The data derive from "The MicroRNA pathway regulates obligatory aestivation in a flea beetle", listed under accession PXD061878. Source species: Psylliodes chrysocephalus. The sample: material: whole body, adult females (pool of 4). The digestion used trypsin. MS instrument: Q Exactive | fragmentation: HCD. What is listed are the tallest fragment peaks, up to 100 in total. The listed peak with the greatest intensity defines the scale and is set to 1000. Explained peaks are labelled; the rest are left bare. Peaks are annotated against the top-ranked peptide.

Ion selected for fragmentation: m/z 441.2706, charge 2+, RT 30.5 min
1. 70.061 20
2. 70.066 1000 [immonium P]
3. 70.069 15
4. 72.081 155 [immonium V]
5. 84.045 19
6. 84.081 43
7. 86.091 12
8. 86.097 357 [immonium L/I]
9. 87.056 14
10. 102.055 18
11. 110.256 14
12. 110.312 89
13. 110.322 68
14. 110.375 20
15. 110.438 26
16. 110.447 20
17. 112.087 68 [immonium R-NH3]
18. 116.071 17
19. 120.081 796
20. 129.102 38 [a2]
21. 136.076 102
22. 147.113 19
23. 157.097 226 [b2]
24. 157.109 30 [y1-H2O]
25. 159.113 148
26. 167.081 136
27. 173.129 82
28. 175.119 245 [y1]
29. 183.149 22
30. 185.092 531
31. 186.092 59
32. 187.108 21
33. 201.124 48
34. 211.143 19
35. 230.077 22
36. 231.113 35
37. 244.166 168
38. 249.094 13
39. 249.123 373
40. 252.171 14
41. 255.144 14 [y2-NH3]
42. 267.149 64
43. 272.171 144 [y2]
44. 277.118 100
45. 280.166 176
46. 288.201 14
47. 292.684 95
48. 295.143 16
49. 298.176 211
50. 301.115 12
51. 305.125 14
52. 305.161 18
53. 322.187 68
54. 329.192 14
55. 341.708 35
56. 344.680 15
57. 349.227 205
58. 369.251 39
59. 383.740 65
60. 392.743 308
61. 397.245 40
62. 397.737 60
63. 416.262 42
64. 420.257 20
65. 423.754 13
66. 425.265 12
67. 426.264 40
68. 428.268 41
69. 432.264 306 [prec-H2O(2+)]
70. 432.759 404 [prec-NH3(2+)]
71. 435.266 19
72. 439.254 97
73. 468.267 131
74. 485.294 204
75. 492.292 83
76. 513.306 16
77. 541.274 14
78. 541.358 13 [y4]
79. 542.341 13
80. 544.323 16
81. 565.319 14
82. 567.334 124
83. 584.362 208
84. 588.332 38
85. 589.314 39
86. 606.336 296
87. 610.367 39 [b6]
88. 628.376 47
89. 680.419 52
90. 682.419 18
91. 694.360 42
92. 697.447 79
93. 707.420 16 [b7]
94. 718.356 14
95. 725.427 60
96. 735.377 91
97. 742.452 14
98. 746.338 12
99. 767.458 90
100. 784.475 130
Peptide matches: {"GVPSRLPR": "75%"}
Neutral mass: 880.527 Da